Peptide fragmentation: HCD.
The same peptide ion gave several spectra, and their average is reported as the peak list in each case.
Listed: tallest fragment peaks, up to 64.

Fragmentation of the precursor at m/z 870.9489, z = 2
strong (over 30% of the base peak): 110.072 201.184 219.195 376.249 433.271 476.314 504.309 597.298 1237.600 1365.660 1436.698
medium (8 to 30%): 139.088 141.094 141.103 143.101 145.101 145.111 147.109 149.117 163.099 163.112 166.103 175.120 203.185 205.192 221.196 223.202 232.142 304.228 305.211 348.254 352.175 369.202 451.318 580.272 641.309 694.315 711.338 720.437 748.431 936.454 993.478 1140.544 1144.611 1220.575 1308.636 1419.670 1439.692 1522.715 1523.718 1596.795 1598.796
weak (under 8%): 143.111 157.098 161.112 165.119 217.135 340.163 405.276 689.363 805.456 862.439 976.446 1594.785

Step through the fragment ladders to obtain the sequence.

At charge 2+, a precursor m/z of 870.9489 gives a neutral mass of 1739.883 Da.

y series read C-terminus first; origin at water plus a proton (19.018):
y1 175.120: +156.102 = R
y2 232.142: +57.022 = G
y3 369.202: +137.060 = H
y5 597.298: +228.096 = possibly D + L/I, or E + V, or M + P, or N + N
y6 711.338: +114.040 = N
y? 936.454: +225.116 = possibly P + Q
y? 993.478: +57.024 = G
y? 1140.544: +147.066 = F
y? 1237.600: +97.056 = P
y? 1308.636: +71.036 = A
y? 1365.660: +57.024 = G
Between the last y ion and the whole peptide (MH+): 375.23 = A with the terminal +304.21

b series from the N-terminal end, starting value H+ (1.007):
b1 376.249: +375.242 = A with the terminal +304.21
b2 433.271: +57.022 = G
b3 504.309: +71.038 = A
b5 748.431: +244.122 = possibly F + P, or L/I + M
b6 805.456: +57.025 = G
b? 1144.611: +339.155 = a stretch of undetermined residues

These singly charged ions give only part of the sequence: (+304.21)-AGAPFG[225.116 Da]N[228.096 Da]HGR.

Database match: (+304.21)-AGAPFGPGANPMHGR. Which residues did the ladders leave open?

225.116 = PGA (calculated 225.111)
228.096 = PM (calculated 228.093)
The whole peptide comes to 1739.883 Da, against 1739.883 measured.

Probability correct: 0.99
Fragment ions: 175.120 = y1+, 232.142 = y2+, 369.202 = y3+, 597.298 = y5+, 711.338 = y6+, 936.454 = y9+, 993.478 = y10+, 1140.544 = y11+, 1237.600 = y12+, 1308.636 = y13+, 1365.660 = y14+, 376.249 = b1+, 433.271 = b2+, 504.309 = b3+, 748.431 = b5+, 805.456 = b6+, 1144.611 = b10+, 352.175 = y3-NH3+, 580.272 = y5-NH3+, 694.315 = y6-NH3+, 976.446 = y10-NH3+, 1220.575 = y12-NH3+, 348.254 = a1+, 405.276 = a2+, 476.314 = a3+, 720.437 = a5+, 862.439 = p-NH3++, 340.163 = int PGAN, 110.072 = immonium H, 305.211 = intact tag